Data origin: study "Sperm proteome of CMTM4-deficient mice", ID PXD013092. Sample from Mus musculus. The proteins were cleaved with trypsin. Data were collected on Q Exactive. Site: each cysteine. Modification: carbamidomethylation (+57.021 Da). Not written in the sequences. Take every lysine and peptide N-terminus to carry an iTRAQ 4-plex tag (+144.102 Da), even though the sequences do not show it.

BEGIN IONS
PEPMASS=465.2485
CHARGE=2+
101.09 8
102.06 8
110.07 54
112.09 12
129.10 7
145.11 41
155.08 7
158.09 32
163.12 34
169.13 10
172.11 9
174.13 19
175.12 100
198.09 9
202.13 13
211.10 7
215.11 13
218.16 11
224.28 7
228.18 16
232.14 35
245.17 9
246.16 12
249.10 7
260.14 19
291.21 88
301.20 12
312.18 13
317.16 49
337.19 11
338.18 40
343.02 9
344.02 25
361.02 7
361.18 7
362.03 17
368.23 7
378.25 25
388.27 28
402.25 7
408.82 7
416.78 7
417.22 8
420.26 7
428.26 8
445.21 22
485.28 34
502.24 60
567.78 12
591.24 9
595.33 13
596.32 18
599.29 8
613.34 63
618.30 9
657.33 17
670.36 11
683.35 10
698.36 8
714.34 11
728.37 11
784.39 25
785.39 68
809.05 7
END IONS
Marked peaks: y1 = 175.12 | y2 = 232.14 | y4 = 428.26 | y5 = 485.28 | y6 = 613.34 | y7 = 728.37 | b1 = 202.13 | b2 = 317.16 | b3 = 445.21 | b4 = 502.24 | b5 = 599.29 | b6 = 698.36 | y1-NH3 = 158.09 | y2-NH3 = 215.11 | y6-NH3 = 596.32 | a1 = 174.13 | a3 = 417.22 | a6 = 670.36 | imm. R-NH3 = 112.09 | whole tag = 145.11
Assignment: GDQGPVGR (0.99)
Modified residues: only the fixed ones
Theoretical neutral mass: 928.4848 Da
Precursor mass error: -2.6 ppm
Explained intensity: 44%
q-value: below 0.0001
Source protein: Collagen alpha-2(I) chain (Col1a2, Q01149)
Stretches of unproven order: none